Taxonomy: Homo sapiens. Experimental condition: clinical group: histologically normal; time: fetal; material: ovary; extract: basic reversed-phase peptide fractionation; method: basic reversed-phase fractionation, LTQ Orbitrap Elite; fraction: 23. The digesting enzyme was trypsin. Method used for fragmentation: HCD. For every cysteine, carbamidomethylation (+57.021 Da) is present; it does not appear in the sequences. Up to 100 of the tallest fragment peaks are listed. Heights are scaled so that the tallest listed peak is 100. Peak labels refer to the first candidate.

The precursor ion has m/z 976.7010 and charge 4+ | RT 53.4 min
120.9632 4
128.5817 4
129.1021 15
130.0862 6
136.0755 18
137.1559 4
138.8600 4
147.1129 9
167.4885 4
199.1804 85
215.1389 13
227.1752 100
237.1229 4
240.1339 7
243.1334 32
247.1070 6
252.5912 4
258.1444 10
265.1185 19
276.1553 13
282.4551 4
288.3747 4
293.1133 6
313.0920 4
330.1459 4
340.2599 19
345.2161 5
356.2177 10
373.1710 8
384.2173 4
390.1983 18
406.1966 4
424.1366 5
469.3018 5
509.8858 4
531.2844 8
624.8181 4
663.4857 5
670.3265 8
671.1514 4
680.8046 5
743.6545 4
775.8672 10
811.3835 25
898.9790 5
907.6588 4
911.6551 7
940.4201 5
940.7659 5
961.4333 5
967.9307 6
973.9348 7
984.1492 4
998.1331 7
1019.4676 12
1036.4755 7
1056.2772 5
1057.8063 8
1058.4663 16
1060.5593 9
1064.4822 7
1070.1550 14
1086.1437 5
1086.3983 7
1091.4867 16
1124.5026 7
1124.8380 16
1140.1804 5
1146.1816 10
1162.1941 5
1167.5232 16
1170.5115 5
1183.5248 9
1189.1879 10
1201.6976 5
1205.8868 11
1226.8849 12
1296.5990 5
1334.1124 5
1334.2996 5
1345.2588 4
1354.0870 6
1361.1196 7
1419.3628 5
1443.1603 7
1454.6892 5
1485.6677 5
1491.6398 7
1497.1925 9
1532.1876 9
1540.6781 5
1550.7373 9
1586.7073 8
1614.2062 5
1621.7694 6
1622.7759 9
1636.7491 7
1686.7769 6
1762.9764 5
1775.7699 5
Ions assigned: 129.1021 = y1-H2O+; 130.0862 = y1-NH3+; 136.0755 = imm. Y; 147.1129 = y1+; 199.1804 = a2+; 215.1389 = int LE-CO; 227.1752 = b2+; 237.1229 = int YT-CO; 243.1334 = int LE; 247.1070 = int YT-H2O; 258.1444 = y2-H2O+; 265.1185 = int YT; 276.1553 = y2+; 293.1133 = int EY; 340.2599 = b3+; 356.2177 = int LLE; 373.1710 = y3-NH3+; 390.1983 = y3+; 406.1966 = int LEY; 469.3018 = b4+; 775.8672 = y12++; 811.3835 = y13++; 961.4333 = y23+++; 1019.4676 = y25+++; 1057.8063 = y26+++; 1060.5593 = y8+; 1091.4867 = y27+++; 1296.5990 = b11-H2O+; 1550.7373 = y12+; 1621.7694 = y13+; 1622.7759 = y13+ isotope; 1636.7491 = y27++
Peptide: LLLEYTDSSYEEKKYTM[+15.9949]GDAPDYDRSQWLNEK
Match confidence: 90%
Alternatives: none
Mods: oxidation on M17
Formula: C172H255N41O61S
Calculated mass: 3902.7833 Da
Mass error: -2.1 ppm
Share of listed intensity explained: 55%
Bonds covered: 13 of 31
Neutral mass: 3902.775 Da
Order not shown by the fragments: Y10-D19, P21-D24, R25-L29